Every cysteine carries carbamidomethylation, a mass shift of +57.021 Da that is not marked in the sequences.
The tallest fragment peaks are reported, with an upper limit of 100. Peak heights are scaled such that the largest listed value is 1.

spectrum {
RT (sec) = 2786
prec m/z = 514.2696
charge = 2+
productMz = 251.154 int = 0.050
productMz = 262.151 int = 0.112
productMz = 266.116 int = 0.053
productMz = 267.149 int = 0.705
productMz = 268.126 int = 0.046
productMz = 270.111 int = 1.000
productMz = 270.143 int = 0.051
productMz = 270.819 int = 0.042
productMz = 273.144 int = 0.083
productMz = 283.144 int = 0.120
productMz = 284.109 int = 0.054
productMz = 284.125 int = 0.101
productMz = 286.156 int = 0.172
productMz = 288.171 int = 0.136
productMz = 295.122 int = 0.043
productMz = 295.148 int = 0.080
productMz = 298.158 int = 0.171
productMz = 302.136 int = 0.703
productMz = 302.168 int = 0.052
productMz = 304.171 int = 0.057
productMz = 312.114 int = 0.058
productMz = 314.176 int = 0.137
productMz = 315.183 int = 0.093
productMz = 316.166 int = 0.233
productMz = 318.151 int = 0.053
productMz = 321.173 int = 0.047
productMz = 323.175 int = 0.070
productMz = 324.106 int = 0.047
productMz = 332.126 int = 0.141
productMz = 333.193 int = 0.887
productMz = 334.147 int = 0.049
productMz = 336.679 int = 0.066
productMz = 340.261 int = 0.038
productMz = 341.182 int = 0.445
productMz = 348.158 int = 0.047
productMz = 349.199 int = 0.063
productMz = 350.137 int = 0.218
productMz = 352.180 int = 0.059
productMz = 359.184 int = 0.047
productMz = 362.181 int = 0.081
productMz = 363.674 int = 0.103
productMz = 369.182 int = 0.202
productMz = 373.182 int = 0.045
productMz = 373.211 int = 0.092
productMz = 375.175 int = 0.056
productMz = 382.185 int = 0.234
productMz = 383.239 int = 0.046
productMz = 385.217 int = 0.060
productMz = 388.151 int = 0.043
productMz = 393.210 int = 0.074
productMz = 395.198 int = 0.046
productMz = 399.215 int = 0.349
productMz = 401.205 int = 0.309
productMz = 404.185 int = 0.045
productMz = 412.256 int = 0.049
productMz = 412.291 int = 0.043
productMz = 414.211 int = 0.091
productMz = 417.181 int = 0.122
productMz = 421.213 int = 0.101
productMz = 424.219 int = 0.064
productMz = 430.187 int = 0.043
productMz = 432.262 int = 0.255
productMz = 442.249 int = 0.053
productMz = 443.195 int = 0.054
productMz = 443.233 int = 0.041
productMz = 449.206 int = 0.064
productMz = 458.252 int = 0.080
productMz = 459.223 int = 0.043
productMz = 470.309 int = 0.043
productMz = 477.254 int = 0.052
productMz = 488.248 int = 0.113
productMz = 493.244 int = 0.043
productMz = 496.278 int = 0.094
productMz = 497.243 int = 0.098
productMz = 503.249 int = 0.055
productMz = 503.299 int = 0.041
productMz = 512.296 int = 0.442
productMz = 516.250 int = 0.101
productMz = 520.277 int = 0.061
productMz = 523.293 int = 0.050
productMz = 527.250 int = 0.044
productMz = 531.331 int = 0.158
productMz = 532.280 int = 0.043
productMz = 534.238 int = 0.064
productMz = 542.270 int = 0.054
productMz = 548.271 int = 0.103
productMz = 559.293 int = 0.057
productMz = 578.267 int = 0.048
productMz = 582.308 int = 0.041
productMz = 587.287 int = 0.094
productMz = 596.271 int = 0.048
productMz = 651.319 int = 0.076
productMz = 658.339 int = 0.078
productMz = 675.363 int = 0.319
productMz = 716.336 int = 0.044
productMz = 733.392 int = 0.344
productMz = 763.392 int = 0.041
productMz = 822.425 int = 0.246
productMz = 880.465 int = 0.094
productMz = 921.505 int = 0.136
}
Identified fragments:
y2 +WK 333.193
y3 +V 432.262
y4 +V 531.331
y6 +SD 733.392
y7 +F 880.465
b2 +FF 295.148
b5 +SDV 596.271
y2-18 315.183
y2-17 316.166
b5-18 578.267
a2 267.149
SDV-18 internal 284.125
SDV internal 302.136
FSD-18 internal 332.126
FSD internal 350.137
SDVV internal 401.205
FSDV internal 449.206
Assignment: FFSDVVWK - 98%
Modifications: none | Formula: C52H70N10O12 | Bonds covered: 5 of 7 | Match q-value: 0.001 | Source protein: ArsA/GET3 Anion-transporting ATPase-like domain-containing protein (LOC123426916, A0A8I6WVE1)

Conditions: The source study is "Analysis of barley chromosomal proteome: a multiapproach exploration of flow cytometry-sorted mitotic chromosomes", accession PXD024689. Sample source (organism): Hordeum vulgare. The digest was prepared with trypsin. The mass spectrometer used for acquisition was maXis.